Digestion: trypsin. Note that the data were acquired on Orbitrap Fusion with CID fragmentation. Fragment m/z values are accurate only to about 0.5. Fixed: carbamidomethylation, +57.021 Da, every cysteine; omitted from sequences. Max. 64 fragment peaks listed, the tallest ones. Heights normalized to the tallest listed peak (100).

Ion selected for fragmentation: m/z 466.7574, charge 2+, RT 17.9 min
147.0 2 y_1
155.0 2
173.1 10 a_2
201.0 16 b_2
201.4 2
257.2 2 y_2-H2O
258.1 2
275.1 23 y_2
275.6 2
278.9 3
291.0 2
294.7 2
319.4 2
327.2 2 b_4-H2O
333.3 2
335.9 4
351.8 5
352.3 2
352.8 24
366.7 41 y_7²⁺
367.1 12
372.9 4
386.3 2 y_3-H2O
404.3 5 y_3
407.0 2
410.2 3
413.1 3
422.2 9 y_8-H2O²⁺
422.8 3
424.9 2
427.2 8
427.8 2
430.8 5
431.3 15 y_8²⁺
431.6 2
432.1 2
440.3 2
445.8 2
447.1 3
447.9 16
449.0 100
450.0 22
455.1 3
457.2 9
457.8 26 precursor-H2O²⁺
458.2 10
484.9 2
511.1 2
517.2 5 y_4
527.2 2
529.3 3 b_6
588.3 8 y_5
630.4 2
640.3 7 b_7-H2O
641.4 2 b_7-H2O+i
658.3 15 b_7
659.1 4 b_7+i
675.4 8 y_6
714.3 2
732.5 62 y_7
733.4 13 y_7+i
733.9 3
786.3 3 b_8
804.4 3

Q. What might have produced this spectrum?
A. AEGSALEKK (99%)

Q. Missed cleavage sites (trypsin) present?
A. The count is 1, after K8.